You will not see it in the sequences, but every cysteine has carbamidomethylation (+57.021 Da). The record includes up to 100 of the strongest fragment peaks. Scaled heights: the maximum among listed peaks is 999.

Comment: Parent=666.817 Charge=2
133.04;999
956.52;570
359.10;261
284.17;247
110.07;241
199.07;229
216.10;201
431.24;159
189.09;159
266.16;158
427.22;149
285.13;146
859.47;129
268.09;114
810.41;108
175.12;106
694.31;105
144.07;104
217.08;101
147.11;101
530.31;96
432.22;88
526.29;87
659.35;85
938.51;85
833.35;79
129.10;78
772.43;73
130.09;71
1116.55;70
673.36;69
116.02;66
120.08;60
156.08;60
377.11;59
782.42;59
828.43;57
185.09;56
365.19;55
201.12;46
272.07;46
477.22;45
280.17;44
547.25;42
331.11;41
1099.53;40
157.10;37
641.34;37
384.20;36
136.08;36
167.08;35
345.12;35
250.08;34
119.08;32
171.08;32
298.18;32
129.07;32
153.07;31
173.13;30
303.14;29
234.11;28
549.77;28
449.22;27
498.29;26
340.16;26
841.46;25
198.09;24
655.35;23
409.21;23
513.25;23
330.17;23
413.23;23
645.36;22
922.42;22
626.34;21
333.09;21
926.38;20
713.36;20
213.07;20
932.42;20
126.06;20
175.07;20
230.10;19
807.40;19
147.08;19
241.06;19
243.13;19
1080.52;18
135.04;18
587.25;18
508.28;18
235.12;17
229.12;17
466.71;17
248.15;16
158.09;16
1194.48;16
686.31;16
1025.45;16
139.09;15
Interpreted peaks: y1+ = 147.11 | y2+ = 284.17 | y3+ = 431.24 | y4+ = 530.31 | y5+ = 659.35 | y6+ = 772.43 | y7+ = 859.47 | y8+ = 956.52 | y9+ = 1116.55 | b2+ = 217.08 | b3+ = 377.11 | y1-H2O+ = 129.10 | y1-NH3+ = 130.09 | y2-H2O+ = 266.16 | y5-H2O+ = 641.34 | y7-H2O+ = 841.46 | y8-H2O+ = 938.51 | y9-NH3+ = 1099.53 | y9-H2O++ = 549.77 | b2-H2O+ = 199.07 | b3-H2O+ = 359.10 | a2+ = 189.09 | int(PSL-H2O) = 280.17 | int(PSL) = 298.18 | int(SLE) = 330.17 | int(CPS) = 345.12 | int(VFH) = 384.20 | int(PSLE) = 427.22 | int(EVFH) = 513.25 | int(PSLEV) = 526.29 | int(PSLEVF) = 673.36 | imm H = 110.07 | imm F = 120.08 | imm C(cam) = 133.04
Sequences that fit:
1. DTCPSLEVFHK: secure, 99%
Modifications: only the fixed ones; Formula: C58H89N15O19S; Monoisotopic mass: 1331.6180 Da; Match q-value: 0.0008; Measured neutral mass: 1331.619 Da; Residues whose order the peaks leave open: D1-T2

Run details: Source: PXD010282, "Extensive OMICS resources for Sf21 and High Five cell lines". The study's record names Spodoptera frugiperda and Trichoplusia ni. Sample details: strain: Sf21; material: cells; extract: tryptic peptides, high pH reversed-phase prefractionated; method: MaxQuant Andromeda peak list, HCD FTMS. Peptides were produced with trypsin as the protease. Peaks come from MaxQuant's processed lists, in which most multiply charged fragments are given as 1+.